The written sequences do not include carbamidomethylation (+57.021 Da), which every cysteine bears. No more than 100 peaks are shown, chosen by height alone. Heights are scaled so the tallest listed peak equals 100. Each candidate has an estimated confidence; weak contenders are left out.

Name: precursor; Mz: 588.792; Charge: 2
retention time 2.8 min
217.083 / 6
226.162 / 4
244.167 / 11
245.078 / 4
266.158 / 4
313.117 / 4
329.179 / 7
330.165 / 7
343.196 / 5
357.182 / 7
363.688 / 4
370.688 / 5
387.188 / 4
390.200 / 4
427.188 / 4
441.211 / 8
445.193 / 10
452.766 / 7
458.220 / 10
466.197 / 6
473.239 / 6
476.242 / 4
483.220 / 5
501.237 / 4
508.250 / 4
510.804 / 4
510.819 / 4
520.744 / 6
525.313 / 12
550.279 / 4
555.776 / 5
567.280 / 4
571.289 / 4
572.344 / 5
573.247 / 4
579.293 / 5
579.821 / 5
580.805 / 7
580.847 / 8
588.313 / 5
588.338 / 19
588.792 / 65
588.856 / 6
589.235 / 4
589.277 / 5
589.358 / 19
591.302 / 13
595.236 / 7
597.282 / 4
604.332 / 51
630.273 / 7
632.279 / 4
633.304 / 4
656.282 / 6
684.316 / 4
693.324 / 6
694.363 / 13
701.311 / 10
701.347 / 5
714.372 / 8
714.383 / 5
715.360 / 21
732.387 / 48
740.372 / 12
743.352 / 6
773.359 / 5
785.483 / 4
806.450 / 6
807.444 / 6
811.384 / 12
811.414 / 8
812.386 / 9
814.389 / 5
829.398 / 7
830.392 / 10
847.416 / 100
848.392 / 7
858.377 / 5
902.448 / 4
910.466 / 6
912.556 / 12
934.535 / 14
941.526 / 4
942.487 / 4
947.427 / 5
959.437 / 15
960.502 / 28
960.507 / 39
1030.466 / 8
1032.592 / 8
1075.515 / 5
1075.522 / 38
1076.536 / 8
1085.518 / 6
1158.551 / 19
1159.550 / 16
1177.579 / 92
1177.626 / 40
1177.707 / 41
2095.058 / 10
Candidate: TDIDQKEEAK (prob. 99%)
Modifications: none; Chemical formula: C48H81N13O21; Calculated monoisotopic mass: 1175.5670 Da; Intensity explained: 39%; Bond coverage: 9 of 9; Neutral mass: 1175.569 Da
Peak identities: y4 at 476.242; y5 at 604.332; y6 at 732.387; y7 at 847.416; y8 at 960.502; y9 at 1075.522; b2 at 217.083; b3 at 330.165; b4 at 445.193; b5 at 573.247; b6 at 701.347; b7 at 830.392; b8 at 959.437; b9 at 1030.466; y3-H2O at 329.179; y4-H2O at 458.220; y6-H2O at 714.383; y6-NH3 at 715.360; y7-H2O at 829.398; y8-H2O at 942.487; b4-H2O at 427.188; b6-NH3 at 684.316; precursor++ at 588.792; int. KEE at 387.188

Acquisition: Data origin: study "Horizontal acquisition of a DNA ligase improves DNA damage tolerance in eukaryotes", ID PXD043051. Sampled organism(s): Adineta vaga. Recorded for this sample: material: whole animal soluble protein extract. Enzymatic digestion was performed using trypsin. Recorded on timsTOF Pro.